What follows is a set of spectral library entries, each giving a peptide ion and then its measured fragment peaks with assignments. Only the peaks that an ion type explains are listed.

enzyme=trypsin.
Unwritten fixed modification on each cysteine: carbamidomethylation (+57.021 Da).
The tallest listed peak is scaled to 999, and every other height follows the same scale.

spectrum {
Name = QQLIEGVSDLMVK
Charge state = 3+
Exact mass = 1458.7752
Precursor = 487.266
Mass;Rel. Int.;label
101.0709;95;a1
102.0549;382;Imm-E
104.0529;86;Imm-M
129.1022;502;y1-H2O
130.0860;223;y1-NH3
147.1127;383;y1
157.0973;51;int. GV
175.0715;78;int. SD-CO
199.1800;102;int. LI-CO
201.1234;61;int. DL-CO
203.0661;114;int. SD
203.1210;61;int. MV-CO
227.1753;60;int. LI
228.1711;48;y2-H2O
229.1180;119;int. DL
231.1157;26;int. MV
239.1140;204;b2-H2O
240.0972;287;b2-NH3
242.1492;44;int. QL
243.1336;49;int. IE
245.1318;104;int. LM
246.1808;399;y2
257.1241;306;b2
300.1548;65;int. IEG
316.1500;615;int. SDL
352.1975;294;b3-H2O
353.1802;435;b3-NH3
360.1578;90;int. DLM
370.2081;389;b3
377.2212;210;y3
447.1900;226;int. SDLM
465.2831;156;b4-H2O
466.2671;102;b4-NH3
483.2925;167;b4
490.3056;387;y4
594.3235;72;b5-H2O
605.3326;221;y5
651.3450;173;b6-H2O
652.3329;79;b6-NH3
669.3568;136;b6
692.3646;999;y6
791.4290;42;y7
848.4554;95;y8
}
Match confidence: 99%

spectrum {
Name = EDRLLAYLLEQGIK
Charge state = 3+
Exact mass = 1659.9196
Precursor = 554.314
Mass;Rel. Int.;label
129.1024;51;y1-H2O
130.0865;33;y1-NH3
136.0758;999;Imm-Y
147.1130;73;y1
317.2187;93;y3
445.2802;71;y4
556.3114;90;y5-H2O
574.3202;211;y5
627.3476;84;b5
670.3893;98;a6
687.4023;403;y6
698.3849;400;b6
800.4852;100;y7
861.4434;408;b7
974.5273;76;b8
}
Match confidence: 99%